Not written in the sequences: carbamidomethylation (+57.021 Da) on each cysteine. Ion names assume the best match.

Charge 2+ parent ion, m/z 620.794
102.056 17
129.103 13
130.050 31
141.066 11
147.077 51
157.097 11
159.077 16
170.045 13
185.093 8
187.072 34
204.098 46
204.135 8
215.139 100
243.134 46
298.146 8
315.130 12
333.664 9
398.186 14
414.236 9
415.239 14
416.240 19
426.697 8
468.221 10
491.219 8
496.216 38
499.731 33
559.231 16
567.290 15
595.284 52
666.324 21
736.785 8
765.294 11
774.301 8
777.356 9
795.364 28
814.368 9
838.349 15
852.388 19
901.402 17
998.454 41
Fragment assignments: {"147.077": "y1 +Q", "204.098": "y2 +G", "814.368": "y8", "901.402": "y9 +S", "998.454": "y10 +P", "499.731": "y10++", "243.134": "b2 +IE", "130.050": "y1-NH3", "187.072": "y2-NH3", "315.130": "y3-H2O", "491.219": "y10-NH3++", "215.139": "a2", "157.097": "internal PS-CO", "185.093": "internal PS", "496.216": "internal PSSSH", "595.284": "internal PSSSHV", "102.056": "imm. E"}
Putative IDs:
- IEPSSSHVAEGQ - strong, 90%
Modified residues: none
Molecular formula: C51H81N15O21
Theoretical neutral mass: 1239.5731 Da
Matched intensity: 65%
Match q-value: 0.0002
Species: Homo sapiens
Observed mass: 1239.573 Da

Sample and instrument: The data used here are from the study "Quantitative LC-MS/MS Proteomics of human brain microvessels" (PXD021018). Source organism: Homo sapiens. Sample details: material: brain microvessels; extract: tryptic peptides (FASP). Enzyme used for proteolysis: trypsin. The instrument in this experiment was Q Exactive HF; ions were fragmented by HCD.